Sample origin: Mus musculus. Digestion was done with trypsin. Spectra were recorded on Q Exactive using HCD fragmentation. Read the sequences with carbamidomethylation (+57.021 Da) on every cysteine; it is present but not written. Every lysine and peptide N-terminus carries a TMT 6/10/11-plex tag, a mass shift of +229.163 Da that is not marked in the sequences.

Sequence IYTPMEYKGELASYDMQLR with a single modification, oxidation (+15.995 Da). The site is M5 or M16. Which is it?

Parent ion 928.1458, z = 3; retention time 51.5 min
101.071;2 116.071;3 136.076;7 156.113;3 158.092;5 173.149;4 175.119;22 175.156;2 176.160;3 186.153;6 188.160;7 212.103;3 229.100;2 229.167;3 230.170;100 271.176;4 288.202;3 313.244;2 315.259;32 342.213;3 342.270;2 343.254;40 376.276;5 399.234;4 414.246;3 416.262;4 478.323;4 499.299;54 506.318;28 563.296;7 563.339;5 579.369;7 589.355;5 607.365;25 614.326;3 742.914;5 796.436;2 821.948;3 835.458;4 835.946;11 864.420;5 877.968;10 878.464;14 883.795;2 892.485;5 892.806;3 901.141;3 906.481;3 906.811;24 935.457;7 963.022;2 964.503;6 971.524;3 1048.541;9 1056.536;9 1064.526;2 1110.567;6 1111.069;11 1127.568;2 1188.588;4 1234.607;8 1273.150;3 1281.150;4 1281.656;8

site: M16 | peptide: IYTPMEYKGELASYDM[+15.9949]QLR. There is a fit between y4 at 563.296, b10^2 at 835.946 and b15^2 at 1110.567 and M16, and none between y4 at 563.296, b10^2 at 835.946 and b15^2 at 1110.567 and M5.

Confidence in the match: 99%
Interpreted peaks:
ion	m/z
imm(Q)	101.071
imm(Y)	136.076
y1-NH3	158.092
y1	175.119
internal PM	229.100
intact tag	230.170
y2-NH3	271.176
y2	288.202
a1	315.259
b1	343.254
y3-NH3	399.234
y3	416.262
a2	478.323
y4-CH4SO	499.299
b2	506.318
y4	563.296
a3	579.369
b3-H2O	589.355
b3	607.365
y5-CH4SO	614.326
b8^2	742.914
b5	835.458
b10^2	835.946
y7-CH4SO	864.420
internal PMEYK	878.464
b11^2	892.485
parent-CH4SO^3	906.811
y8-CH4SO	935.457
b6	964.503
b13^2	971.524
y9-CH4SO	1048.541
b15^2	1110.567
b15^2 iso1	1111.069
b7	1127.568
y11-CH4SO	1234.607